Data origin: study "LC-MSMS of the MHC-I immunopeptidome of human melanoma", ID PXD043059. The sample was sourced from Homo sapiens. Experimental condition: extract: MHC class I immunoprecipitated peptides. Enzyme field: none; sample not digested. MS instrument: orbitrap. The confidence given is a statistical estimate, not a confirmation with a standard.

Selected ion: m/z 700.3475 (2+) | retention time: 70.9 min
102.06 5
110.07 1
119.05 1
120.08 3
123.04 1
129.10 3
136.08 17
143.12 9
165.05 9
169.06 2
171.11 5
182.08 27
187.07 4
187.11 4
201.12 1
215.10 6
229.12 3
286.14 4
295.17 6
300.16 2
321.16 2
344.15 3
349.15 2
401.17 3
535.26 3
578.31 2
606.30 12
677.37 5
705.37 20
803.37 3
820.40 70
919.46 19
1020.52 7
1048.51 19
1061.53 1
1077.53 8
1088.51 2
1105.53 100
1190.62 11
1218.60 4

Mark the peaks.
102.06  imm. E
136.08  imm. Y
143.12  internal AV-CO
169.06  internal EG-H2O
171.11  internal AV
182.08  y1
187.07  internal EG
187.11  internal VD-CO
201.12  internal VE-CO
215.10  internal VD
229.12  internal VE
286.14  internal AVD
295.17  y2
300.16  internal EGL
344.15  internal DVE
349.15  internal YNA
401.17  internal DVEG
535.26  b4
578.31  a5
606.30  b5
677.37  a6
705.37  b6
803.37  b7-NH3
820.40  b7
919.46  b8
1020.52  a9
1048.51  b9
1077.53  a10
1105.53  b10
1190.62  a11
1218.60  b11

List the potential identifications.
1) RTYNAVDVEGLY (near certain, 99%)

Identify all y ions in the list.
y1 and y2.

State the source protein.
Clustered mitochondria protein homolog (CLUH, O75153), residues 457 to 468.

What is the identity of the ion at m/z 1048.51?
m/z 1048.51 is due to b9, that is, the first 9 residues (RTYNAVDVE), charge 1+.